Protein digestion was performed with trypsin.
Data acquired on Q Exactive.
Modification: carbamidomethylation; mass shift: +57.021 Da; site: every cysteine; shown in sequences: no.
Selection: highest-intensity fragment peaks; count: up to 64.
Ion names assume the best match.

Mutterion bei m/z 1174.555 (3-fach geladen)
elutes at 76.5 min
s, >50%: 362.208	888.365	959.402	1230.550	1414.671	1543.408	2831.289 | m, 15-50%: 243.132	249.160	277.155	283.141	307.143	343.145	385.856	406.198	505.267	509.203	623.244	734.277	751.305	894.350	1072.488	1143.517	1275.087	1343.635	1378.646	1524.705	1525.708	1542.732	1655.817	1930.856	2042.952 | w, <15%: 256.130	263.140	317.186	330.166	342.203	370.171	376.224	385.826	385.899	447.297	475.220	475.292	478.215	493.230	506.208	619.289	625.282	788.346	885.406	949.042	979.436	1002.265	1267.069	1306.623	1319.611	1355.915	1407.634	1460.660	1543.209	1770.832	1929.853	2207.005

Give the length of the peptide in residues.
Number of residues: 31.

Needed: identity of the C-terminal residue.
Lysine, i.e. K.

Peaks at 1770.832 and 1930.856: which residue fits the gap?
gap=160.024; residue=cysteine (C) with carbamidomethylation; residue mass=160.031

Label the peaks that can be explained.
internal LE = 243.132, internal YL-CO = 249.160, internal SPA = 256.130, internal VY = 263.140, internal YL = 277.155, internal PAN = 283.141, y2 = 307.143, internal LES = 330.166, internal PNM = 343.145, b3 = 362.208, internal SPAN = 370.171, internal VYL = 376.224, internal YLE = 406.198, a4 = 447.297, b4 = 475.292, internal YLES = 493.230, internal VYLE = 505.267, internal PNMY = 506.208, y4 = 509.203, internal PNMYL = 619.289, y5 = 623.244, y6-NH3 = 734.277, y6 = 751.305, y7 = 888.365, y8 = 959.402, y9 = 1072.488, y10 = 1143.517, y11 = 1230.550, y22^2 = 1275.087, y12 = 1343.635, y25-NH3^2 = 1407.634, y13 = 1414.671, y14-H2O = 1524.705, y14-NH3 = 1525.708, y14 = 1542.732, y15 = 1655.817, y16 = 1770.832, y17 = 1930.856, y19 = 2207.005, y25 = 2831.289

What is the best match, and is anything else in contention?
- VVYLESPANPNMYLCDIQALSAIAHQNSDCK [99%]